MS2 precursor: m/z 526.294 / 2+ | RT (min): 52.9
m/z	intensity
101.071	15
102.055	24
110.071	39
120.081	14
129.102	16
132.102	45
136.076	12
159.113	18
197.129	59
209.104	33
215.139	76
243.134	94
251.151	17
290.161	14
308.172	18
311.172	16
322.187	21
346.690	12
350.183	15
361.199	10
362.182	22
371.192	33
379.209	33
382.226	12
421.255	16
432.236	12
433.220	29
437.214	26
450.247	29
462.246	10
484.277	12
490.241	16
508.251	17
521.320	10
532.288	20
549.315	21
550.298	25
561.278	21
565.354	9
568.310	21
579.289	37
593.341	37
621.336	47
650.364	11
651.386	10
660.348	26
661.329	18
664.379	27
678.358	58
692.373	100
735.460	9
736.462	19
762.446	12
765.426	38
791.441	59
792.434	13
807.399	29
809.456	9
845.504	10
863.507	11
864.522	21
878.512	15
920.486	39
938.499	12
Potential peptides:
* LEQLHAVEI, probability 0.98
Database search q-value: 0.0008
Organism: Homo sapiens
Precursor neutral mass: 1050.573 Da
Order not shown by the fragments: none
Fragment annotation:
101.071	15	Imm-Q
102.055	24	Imm-E
110.071	39	Imm-H
120.081	14	?
129.102	16	?
132.102	45	y1
136.076	12	?
159.113	18	?
197.129	59	?
209.104	33	?
215.139	76	a2
243.134	94	b2
251.151	17	?
290.161	14	?
308.172	18	int(HAV)
311.172	16	b5^2+
322.187	21	int(LHA)
346.690	12	b6^2+
350.183	15	?
361.199	10	?
362.182	22	?
371.192	33	b3
379.209	33	int(QLH)
382.226	12	?
421.255	16	int(LHAV)
432.236	12	?
433.220	29	?
437.214	26	int(HAVE)
450.247	29	int(QLHA)
462.246	10	?
484.277	12	b4
490.241	16	?
508.251	17	int(EQLH)
521.320	10	?
532.288	20	?
549.315	21	?
550.298	25	y5-H2O
561.278	21	?
565.354	9	?
568.310	21	y5
579.289	37	?
593.341	37	a5
621.336	47	b5
650.364	11	?
651.386	10	?
660.348	26	?
661.329	18	?
664.379	27	a6
678.358	58	?
692.373	100	b6
735.460	9	?
736.462	19	?
762.446	12	?
765.426	38	?
791.441	59	b7
792.434	13	y7-NH3
807.399	29	?
809.456	9	y7
845.504	10	?
863.507	11	?
864.522	21	?
878.512	15	?
920.486	39	b8
938.499	12	y8

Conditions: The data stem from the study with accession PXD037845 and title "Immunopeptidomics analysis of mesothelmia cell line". Species of origin: Homo sapiens. The experiment did not involve protease digestion of the sample. Which instrument? Orbitrap Fusion.